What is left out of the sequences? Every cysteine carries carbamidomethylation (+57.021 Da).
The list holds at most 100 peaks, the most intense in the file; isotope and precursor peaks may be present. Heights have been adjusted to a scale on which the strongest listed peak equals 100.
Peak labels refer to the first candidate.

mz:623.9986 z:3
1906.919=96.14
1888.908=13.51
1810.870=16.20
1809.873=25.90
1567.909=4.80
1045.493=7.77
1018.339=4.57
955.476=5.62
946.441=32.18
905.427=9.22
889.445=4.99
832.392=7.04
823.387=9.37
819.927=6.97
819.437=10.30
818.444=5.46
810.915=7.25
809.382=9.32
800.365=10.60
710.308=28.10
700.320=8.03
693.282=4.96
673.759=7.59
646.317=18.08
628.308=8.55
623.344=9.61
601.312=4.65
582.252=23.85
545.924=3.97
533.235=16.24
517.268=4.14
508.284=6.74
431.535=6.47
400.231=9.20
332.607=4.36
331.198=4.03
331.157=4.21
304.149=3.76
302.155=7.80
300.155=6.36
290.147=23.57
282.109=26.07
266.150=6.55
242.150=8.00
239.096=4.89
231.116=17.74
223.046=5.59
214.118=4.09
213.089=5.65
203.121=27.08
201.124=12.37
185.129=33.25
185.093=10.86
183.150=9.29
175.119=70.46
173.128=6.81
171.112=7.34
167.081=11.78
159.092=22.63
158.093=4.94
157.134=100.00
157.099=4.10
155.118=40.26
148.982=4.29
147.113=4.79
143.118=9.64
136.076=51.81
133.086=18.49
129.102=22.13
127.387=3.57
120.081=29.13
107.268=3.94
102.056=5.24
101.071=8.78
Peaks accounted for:
- 101.071: imm(Q)
- 102.056: imm(E)
- 158.093: y1-NH3
- 159.092: imm(W)
- 175.119: y1
- 242.150: b2
- 533.235: y4
- 628.308: y5-H2O
- 646.317: y5
- 832.392: y6
- 946.441: y7
- 1045.493: y8
Peptide matches:
1. IQTVVNAVVNWLDENR (probable, 90%)
Modified residues: none
Backbone bonds with an ion: 7 of 15
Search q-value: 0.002
Precursor neutral mass: 1868.974 Da
Order not fixed by the main ion series: I1-Q2, T3-V8, D13-N15

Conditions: This sample is of Trypanosoma brucei origin. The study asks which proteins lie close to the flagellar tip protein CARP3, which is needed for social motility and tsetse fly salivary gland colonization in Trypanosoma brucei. Sample conditions: material: cells; time: bloodstream form. Protein digestion was performed with trypsin. These spectra were measured on Q Exactive. Peaks come from MaxQuant's processed lists, in which most multiply charged fragments are given as 1+.